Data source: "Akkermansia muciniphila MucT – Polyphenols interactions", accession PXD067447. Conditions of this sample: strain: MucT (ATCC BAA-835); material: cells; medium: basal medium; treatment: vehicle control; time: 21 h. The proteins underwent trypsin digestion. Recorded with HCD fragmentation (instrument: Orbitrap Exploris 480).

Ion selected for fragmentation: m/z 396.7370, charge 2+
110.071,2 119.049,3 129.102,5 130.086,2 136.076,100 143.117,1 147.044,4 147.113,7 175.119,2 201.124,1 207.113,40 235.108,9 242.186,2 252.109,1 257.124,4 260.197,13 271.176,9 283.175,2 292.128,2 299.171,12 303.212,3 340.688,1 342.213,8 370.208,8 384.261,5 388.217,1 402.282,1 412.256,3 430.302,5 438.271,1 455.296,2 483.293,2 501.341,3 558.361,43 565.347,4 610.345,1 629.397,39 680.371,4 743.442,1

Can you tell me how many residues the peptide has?
The peptide has 8 residues.

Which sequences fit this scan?
1. YAGAGIIK, probability 0.90

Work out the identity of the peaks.
129.102 [y1-H2O] | 130.086 [y1-NH3] | 136.076 [immonium Y] | 147.113 [y1] | 207.113 [a2] | 235.108 [b2] | 242.186 [y2-H2O] | 257.124 [internal AGAG] | 260.197 [y2] | 292.128 [b3] | 299.171 [internal GAGI] | 388.217 [precursor-NH3^2] | 430.302 [y4] | 501.341 [y5] | 558.361 [y6] | 629.397 [y7]

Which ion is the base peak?
m/z 136.076 is assigned as immonium Y, that is, the immonium ion of tyrosine.

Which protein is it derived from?
ROK family protein (Amuc_1094, B2UR35), residues 201 to 208.

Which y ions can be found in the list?
y1, y2, y4, y5, y6 and y7.